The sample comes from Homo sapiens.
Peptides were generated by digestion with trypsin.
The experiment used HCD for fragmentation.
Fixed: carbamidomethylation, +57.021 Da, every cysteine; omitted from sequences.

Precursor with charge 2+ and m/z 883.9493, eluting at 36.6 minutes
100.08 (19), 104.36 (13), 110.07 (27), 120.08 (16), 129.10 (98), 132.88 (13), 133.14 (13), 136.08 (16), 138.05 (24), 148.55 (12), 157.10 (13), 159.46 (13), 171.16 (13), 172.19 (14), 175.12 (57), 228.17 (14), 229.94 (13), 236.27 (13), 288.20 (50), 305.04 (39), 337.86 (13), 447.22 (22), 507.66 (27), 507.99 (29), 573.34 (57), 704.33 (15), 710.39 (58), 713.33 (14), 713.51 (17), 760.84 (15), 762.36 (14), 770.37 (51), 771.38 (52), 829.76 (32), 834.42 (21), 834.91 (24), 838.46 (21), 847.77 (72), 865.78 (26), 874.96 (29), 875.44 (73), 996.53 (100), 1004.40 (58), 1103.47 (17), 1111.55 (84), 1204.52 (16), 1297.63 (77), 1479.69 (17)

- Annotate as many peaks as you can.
  996.53 -> y(9), 129.10 -> internal GV-CO, 1111.55 -> y(10), 1297.63 -> y(11), 875.44 -> p-NH3²⁺, 710.39 -> y(6), 573.34 -> y(5), 175.12 -> y(1), 771.38 -> b(6), 770.37 -> y(13)²⁺, 288.20 -> y(2), 874.96 -> p-H2O²⁺, 110.07 -> imm H, 834.91 -> y(14)²⁺ 13C, 838.46 -> y(7), 834.42 -> y(14)²⁺, 1479.69 -> b(13), 228.17 -> b(2), 157.10 -> internal GV

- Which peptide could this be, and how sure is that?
  1. VKNQWDGTQHGVELR: 99%

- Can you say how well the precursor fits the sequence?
  The expected m/z is 883.9503, making the error -1.1 ppm.